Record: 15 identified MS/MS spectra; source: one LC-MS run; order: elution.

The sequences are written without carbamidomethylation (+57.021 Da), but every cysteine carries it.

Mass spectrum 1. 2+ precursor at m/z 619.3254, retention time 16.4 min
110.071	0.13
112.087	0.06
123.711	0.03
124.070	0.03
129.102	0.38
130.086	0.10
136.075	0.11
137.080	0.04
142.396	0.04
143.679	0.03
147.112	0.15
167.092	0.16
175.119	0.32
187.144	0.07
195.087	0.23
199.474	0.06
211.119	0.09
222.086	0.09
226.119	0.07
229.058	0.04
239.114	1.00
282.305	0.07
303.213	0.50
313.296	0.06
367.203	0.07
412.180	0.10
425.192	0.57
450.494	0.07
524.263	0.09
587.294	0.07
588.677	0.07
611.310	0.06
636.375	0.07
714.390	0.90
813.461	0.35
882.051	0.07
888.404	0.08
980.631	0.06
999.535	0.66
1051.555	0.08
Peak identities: 175.119 -> y1; 303.213 -> y2; 714.390 -> y6; 813.461 -> y7; 999.535 -> y8; 239.114 -> b2; 425.192 -> b3; 524.263 -> b4; 211.119 -> a2; 226.119 -> internal PQ; 412.180 -> internal PQAD; 110.071 -> imm(H); 112.087 -> imm(R-NH3)
Sequences that fit:
1. THWVPQADKR	0.99

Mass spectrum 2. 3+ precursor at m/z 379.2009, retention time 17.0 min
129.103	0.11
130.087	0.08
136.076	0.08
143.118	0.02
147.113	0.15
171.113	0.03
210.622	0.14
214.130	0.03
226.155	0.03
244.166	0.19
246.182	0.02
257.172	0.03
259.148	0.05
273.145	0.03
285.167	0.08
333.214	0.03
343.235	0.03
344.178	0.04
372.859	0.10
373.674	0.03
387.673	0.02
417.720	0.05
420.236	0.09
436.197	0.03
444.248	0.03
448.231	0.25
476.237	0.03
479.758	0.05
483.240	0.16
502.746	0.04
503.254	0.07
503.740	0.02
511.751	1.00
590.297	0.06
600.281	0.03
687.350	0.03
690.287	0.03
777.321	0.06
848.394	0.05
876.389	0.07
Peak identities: 147.113 -> y1; 246.182 -> y2; 333.214 -> y3; 417.720 -> y7^2; 483.240 -> y8^2; 511.751 -> y9^2; 171.113 -> b2; 273.145 -> b5^2; 129.103 -> y1-H2O; 130.087 -> y1-NH3; 444.248 -> y4-H2O; 502.746 -> y9-H2O^2; 143.118 -> a2
Sequences that fit:
1. LGMSREESVK	0.90

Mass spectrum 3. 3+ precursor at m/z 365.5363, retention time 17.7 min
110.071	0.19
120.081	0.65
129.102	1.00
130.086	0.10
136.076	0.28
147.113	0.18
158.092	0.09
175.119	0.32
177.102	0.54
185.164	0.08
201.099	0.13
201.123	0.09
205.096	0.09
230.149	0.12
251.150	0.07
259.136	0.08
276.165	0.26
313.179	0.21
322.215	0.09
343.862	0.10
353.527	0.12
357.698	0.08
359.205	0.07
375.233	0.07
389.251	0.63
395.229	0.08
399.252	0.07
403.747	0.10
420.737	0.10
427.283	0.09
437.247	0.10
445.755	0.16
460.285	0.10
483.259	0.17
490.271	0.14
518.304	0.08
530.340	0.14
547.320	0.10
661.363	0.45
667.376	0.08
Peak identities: 175.119 -> y1; 276.165 -> y2; 389.251 -> y3; 460.285 -> y4; 547.320 -> y5; 661.363 -> y6; 395.229 -> y7^2; 445.755 -> y8^2; 205.096 -> b2; 158.092 -> y1-NH3; 259.136 -> y2-NH3; 437.247 -> y8-NH3^2; 177.102 -> a2; 230.149 -> internal TK; 120.081 -> imm(F)
Sequences that fit:
1. GFTKNSALTR	0.99

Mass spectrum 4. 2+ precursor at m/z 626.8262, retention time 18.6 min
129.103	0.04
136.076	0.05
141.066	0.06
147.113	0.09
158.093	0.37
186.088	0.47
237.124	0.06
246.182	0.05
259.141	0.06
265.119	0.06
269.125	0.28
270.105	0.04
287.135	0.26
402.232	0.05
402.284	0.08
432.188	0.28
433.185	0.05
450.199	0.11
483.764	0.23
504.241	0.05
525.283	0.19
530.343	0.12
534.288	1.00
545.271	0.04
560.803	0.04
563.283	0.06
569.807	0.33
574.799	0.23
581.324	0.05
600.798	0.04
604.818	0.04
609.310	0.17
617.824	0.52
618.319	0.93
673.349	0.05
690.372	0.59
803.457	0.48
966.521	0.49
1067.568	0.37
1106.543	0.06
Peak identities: 147.113 -> y1; 246.182 -> y2; 402.284 -> y3; 530.343 -> y4; 690.372 -> y5; 803.457 -> y6; 402.232 -> y6^2; 966.521 -> y7; 483.764 -> y7^2; 1067.568 -> y8; 534.288 -> y8^2; 569.807 -> y9^2; 186.088 -> b2; 287.135 -> b3; 450.199 -> b4; 563.283 -> b5; 504.241 -> b8^2; 1106.543 -> b9; 129.103 -> y1-H2O; 673.349 -> y5-NH3; 525.283 -> y8-H2O^2; 560.803 -> y9-H2O^2; 269.125 -> b3-H2O; 432.188 -> b4-H2O; 545.271 -> b5-H2O; 158.093 -> a2; 259.141 -> a3; 617.824 -> precursor-H2O^2; 618.319 -> precursor-NH3^2; 237.124 -> internal TY-CO; 265.119 -> internal TY; 136.076 -> imm(Y)
Sequences that fit:
1. NATYICQRVK	0.99

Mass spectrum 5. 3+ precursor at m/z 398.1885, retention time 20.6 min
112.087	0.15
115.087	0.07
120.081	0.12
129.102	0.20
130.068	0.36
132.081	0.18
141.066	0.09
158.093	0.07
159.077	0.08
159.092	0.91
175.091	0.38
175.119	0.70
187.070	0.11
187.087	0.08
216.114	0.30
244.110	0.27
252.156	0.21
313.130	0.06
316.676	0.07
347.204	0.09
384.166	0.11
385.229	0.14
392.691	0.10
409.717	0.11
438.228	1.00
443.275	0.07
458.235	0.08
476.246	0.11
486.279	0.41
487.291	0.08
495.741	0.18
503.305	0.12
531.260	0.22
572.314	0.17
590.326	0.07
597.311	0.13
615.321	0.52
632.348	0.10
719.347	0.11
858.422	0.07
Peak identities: 175.119 -> y1; 503.305 -> y4; 252.156 -> y4^2; 632.348 -> y5; 316.676 -> y5^2; 409.717 -> y6^2; 438.228 -> y7^2; 495.741 -> y8^2; 531.260 -> y9^2; 158.093 -> y1-NH3; 385.229 -> y3-NH3; 486.279 -> y4-NH3; 615.321 -> y5-NH3; 858.422 -> y7-NH3; 175.091 -> a2; 159.077 -> internal AD-CO; 187.070 -> internal AD; 216.114 -> internal GW-CO; 244.110 -> internal GW; 458.235 -> internal ETAR; 112.087 -> imm(R-NH3); 159.092 -> imm(W)
Sequences that fit:
1. MADGWETARR	0.99

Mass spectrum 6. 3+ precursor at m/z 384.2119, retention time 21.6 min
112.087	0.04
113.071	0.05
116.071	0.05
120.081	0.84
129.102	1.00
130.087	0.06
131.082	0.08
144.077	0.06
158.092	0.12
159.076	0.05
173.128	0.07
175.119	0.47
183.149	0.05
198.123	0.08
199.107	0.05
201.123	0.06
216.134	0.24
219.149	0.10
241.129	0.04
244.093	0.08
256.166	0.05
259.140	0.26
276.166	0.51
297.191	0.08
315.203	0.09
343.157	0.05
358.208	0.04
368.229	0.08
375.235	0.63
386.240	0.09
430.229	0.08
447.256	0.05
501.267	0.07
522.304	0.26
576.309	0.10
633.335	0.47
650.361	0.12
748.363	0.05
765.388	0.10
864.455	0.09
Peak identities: 175.119 -> y1; 276.166 -> y2; 375.235 -> y3; 522.304 -> y4; 650.361 -> y5; 765.388 -> y6; 864.455 -> y7; 159.076 -> b2; 386.240 -> b4; 501.267 -> b5; 158.092 -> y1-NH3; 259.140 -> y2-NH3; 358.208 -> y3-NH3; 633.335 -> y5-NH3; 748.363 -> y6-NH3; 368.229 -> b4-H2O; 131.082 -> a2; 173.128 -> internal VT-CO; 198.123 -> internal SK-H2O; 201.123 -> internal VT; 216.134 -> internal SK; 244.093 -> internal DQ; 297.191 -> internal SKV-H2O; 315.203 -> internal SKV; 430.229 -> internal SKVD; 112.087 -> imm(R-NH3); 120.081 -> imm(F)
Sequences that fit:
1. ASKVDQFVTR	0.99

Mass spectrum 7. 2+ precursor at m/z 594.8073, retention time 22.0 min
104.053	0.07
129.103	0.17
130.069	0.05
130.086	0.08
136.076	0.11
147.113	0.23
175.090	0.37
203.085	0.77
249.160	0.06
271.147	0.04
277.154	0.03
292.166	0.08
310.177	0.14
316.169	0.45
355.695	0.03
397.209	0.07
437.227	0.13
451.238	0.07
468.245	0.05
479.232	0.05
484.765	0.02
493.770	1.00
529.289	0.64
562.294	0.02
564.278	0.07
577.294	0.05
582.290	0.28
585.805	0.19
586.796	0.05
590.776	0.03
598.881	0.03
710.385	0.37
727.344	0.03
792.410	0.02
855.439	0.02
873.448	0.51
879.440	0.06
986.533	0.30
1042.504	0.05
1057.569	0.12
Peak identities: 147.113 -> y1; 310.177 -> y2; 397.209 -> y3; 468.245 -> y4; 582.290 -> y5; 710.385 -> y6; 355.695 -> y6^2; 873.448 -> y7; 437.227 -> y7^2; 986.533 -> y8; 493.770 -> y8^2; 1057.569 -> y9; 529.289 -> y9^2; 203.085 -> b2; 316.169 -> b3; 479.232 -> b4; 792.410 -> b7; 879.440 -> b8; 1042.504 -> b9; 129.103 -> y1-H2O; 130.086 -> y1-NH3; 292.166 -> y2-H2O; 564.278 -> y5-H2O; 855.439 -> y7-H2O; 484.765 -> y8-H2O^2; 175.090 -> a2; 451.238 -> a4; 585.805 -> precursor-H2O^2; 249.160 -> internal LY-CO; 277.154 -> internal LY; 104.053 -> imm(M); 136.076 -> imm(Y)
Sequences that fit:
1. MALYKNASYK	0.99

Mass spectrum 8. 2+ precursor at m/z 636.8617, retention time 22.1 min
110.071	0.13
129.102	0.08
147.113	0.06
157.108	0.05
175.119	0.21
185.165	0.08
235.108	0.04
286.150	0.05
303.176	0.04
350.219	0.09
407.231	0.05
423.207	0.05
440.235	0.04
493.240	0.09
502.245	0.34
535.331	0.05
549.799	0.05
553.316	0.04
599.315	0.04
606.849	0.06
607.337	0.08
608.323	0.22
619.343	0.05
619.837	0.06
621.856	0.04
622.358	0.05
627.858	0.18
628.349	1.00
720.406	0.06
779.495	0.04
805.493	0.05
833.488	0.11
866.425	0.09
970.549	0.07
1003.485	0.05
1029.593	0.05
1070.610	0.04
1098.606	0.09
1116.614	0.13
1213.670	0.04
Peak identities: 175.119 -> y1; 303.176 -> y2; 440.235 -> y3; 553.316 -> y4; 779.495 -> y6; 1029.593 -> y8; 1116.614 -> y9; 720.406 -> b6; 833.488 -> b7; 970.549 -> b8; 1098.606 -> b9; 549.799 -> b9^2; 157.108 -> y1-H2O; 286.150 -> y2-NH3; 423.207 -> y3-NH3; 805.493 -> a7; 1070.610 -> a9; 627.858 -> precursor-H2O^2; 628.349 -> precursor-NH3^2; 110.071 -> imm(H)
Sequences that fit:
1. RSSYLLIHQR	0.99

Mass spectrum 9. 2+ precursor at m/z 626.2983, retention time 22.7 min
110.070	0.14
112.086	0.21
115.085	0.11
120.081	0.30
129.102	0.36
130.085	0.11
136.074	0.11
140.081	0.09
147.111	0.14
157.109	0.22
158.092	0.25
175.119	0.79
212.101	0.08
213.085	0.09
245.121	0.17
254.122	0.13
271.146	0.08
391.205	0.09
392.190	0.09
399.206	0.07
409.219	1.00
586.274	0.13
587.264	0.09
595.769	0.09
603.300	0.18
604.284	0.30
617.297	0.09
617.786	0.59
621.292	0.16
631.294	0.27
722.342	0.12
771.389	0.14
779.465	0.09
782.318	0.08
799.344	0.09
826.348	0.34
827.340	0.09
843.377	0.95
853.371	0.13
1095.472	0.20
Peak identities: 175.119 -> y1; 409.219 -> y3; 621.292 -> y5; 722.342 -> y6; 853.371 -> y7; 1095.472 -> y9; 271.146 -> b2; 399.206 -> b3; 631.294 -> b5; 843.377 -> b7; 158.092 -> y1-NH3; 245.121 -> y2-NH3; 391.205 -> y3-H2O; 392.190 -> y3-NH3; 603.300 -> y5-H2O; 604.284 -> y5-NH3; 254.122 -> b2-NH3; 826.348 -> b7-NH3; 617.297 -> precursor-H2O^2; 617.786 -> precursor-NH3^2; 213.085 -> internal PD; 112.086 -> imm(R-NH3); 120.081 -> imm(F)
Sequences that fit:
1. RNQMTPDFSR	0.99

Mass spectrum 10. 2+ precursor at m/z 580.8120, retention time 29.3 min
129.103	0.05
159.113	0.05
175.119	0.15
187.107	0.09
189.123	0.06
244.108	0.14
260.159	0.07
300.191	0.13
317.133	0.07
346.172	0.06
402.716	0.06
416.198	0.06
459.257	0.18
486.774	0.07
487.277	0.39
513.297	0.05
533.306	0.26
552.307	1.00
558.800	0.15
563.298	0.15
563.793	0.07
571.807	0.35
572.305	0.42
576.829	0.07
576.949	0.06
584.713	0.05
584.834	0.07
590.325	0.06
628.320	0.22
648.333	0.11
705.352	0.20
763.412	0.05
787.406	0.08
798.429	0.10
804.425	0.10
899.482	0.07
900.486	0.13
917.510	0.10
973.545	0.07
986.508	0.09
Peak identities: 175.119 -> y1; 533.306 -> y5; 648.333 -> y6; 804.425 -> y7; 402.716 -> y7^2; 917.510 -> y8; 459.257 -> y8^2; 552.307 -> y9^2; 244.108 -> b2; 513.297 -> b4; 628.320 -> b5; 798.429 -> b7; 899.482 -> b8; 986.508 -> b9; 346.172 -> y3-NH3; 787.406 -> y7-NH3; 900.486 -> y8-NH3; 571.807 -> precursor-H2O^2; 572.305 -> precursor-NH3^2
Sequences that fit:
1. GWLRDAVTSR	0.99

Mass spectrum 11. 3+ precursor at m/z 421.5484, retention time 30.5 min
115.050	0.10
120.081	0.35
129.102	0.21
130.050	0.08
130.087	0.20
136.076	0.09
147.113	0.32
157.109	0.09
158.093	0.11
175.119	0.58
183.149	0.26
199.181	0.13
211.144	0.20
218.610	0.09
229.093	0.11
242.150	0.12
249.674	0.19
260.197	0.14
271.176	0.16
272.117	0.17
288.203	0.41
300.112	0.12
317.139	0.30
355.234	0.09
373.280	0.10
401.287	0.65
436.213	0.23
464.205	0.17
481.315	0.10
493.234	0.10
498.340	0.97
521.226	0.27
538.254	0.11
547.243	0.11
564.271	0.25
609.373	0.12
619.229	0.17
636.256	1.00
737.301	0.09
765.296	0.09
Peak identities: 175.119 -> y1; 288.203 -> y2; 401.287 -> y3; 498.340 -> y4; 249.674 -> y4^2; 317.139 -> b2; 464.205 -> b3; 521.226 -> b4; 636.256 -> b5; 765.296 -> b6; 157.109 -> y1-H2O; 158.093 -> y1-NH3; 271.176 -> y2-NH3; 481.315 -> y4-NH3; 609.373 -> y5-H2O; 300.112 -> b2-NH3; 619.229 -> b5-NH3; 436.213 -> a3; 493.234 -> a4; 737.301 -> a6; 183.149 -> internal PL-CO; 211.144 -> internal PL; 120.081 -> imm(F)
Sequences that fit:
1. RCFGDEPLLR	0.99

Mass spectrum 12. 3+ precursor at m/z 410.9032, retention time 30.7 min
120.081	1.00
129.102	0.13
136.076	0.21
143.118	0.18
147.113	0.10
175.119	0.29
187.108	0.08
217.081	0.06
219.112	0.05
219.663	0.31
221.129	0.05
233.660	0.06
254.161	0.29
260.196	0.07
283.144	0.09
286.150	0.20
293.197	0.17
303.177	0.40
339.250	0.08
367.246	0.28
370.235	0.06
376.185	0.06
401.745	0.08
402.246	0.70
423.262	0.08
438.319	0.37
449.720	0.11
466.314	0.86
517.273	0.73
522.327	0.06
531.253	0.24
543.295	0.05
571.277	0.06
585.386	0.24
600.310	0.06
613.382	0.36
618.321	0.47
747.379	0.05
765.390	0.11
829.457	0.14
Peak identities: 175.119 -> y1; 303.177 -> y2; 402.246 -> y3; 517.273 -> y4; 618.321 -> y5; 765.390 -> y6; 254.161 -> b2; 367.246 -> b3; 466.314 -> b4; 233.660 -> b4^2; 613.382 -> b5; 829.457 -> b7; 286.150 -> y2-NH3; 600.310 -> y5-H2O; 747.379 -> y6-H2O; 339.250 -> a3; 438.319 -> a4; 585.386 -> a5; 217.081 -> internal TD; 120.081 -> imm(F)
Sequences that fit:
1. PRLVFTDVQR	0.99

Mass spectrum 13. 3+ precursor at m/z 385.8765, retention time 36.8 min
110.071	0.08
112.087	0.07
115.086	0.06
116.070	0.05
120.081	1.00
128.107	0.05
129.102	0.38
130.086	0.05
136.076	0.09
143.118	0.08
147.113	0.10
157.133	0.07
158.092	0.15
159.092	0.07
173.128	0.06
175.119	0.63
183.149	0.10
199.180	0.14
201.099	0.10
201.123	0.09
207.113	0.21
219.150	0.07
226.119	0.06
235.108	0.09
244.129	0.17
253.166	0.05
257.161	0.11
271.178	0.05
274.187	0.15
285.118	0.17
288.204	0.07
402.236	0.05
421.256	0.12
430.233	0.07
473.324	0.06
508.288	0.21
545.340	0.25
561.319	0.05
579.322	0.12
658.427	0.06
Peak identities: 175.119 -> y1; 274.187 -> y2; 421.256 -> y3; 508.288 -> y4; 579.322 -> y5; 244.129 -> b2; 430.233 -> b4; 158.092 -> y1-NH3; 257.161 -> y2-NH3; 561.319 -> y5-H2O; 226.119 -> b2-H2O; 402.236 -> a4; 207.113 -> internal SF-CO; 235.108 -> internal SF; 112.087 -> imm(R-NH3); 120.081 -> imm(F)
Sequences that fit:
1. KDSVFASFVR	0.99

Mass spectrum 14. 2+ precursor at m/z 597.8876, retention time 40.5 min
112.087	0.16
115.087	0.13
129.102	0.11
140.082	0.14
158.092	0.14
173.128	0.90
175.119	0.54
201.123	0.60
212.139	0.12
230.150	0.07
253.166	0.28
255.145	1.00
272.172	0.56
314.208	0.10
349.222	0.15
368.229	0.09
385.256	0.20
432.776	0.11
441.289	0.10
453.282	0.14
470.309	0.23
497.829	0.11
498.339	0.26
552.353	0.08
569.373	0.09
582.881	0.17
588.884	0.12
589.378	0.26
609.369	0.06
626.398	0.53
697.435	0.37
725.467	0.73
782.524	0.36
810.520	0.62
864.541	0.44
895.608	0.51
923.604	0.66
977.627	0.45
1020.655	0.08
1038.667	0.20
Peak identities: 175.119 -> y1; 272.172 -> y2; 385.256 -> y3; 498.339 -> y4; 626.398 -> y5; 725.467 -> y6; 441.289 -> y7^2; 497.829 -> y8^2; 201.123 -> b2; 314.208 -> b3; 470.309 -> b4; 569.373 -> b5; 697.435 -> b6; 349.222 -> b6^2; 810.520 -> b7; 923.604 -> b8; 1020.655 -> b9; 158.092 -> y1-NH3; 255.145 -> y2-NH3; 368.229 -> y3-NH3; 609.369 -> y5-NH3; 864.541 -> y7-NH3; 432.776 -> y7-NH3^2; 977.627 -> y8-NH3; 453.282 -> b4-NH3; 552.353 -> b5-NH3; 173.128 -> a2; 782.524 -> a7; 895.608 -> a8; 588.884 -> precursor-H2O^2; 589.378 -> precursor-NH3^2; 112.087 -> imm(R-NH3)
Sequences that fit:
1. SLLRVQLLPR	0.99

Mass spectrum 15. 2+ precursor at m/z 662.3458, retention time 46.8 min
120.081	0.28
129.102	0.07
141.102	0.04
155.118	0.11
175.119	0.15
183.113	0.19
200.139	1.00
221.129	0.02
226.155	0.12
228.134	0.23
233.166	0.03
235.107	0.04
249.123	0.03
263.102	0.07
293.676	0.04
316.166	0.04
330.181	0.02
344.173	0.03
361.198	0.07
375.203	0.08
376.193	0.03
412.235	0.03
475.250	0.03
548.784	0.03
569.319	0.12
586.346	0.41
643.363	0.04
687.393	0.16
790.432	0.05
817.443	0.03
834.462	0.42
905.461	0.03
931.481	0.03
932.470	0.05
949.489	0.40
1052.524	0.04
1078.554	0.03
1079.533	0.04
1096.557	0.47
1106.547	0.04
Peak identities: 175.119 -> y1; 361.198 -> y2; 586.346 -> y4; 687.393 -> y5; 834.462 -> y6; 949.489 -> y7; 475.250 -> y7^2; 1096.557 -> y8; 548.784 -> y8^2; 228.134 -> b2; 375.203 -> b3; 344.173 -> y2-NH3; 569.319 -> y4-NH3; 817.443 -> y6-NH3; 931.481 -> y7-H2O; 932.470 -> y7-NH3; 1078.554 -> y8-H2O; 1079.533 -> y8-NH3; 200.139 -> a2; 221.129 -> internal FT-CO; 226.155 -> internal PK; 235.107 -> internal FD-CO; 249.123 -> internal FT; 263.102 -> internal FD; 412.235 -> internal PKW; 120.081 -> imm(F)
Sequences that fit:
1. NLFDFTPKWR	0.99

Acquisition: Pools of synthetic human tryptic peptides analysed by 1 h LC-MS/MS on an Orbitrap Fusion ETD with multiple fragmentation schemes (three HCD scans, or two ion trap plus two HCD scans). Experimental condition: run type: standard. Fragmentation was done with HCD. No biological sample was used; the peptides were synthesised.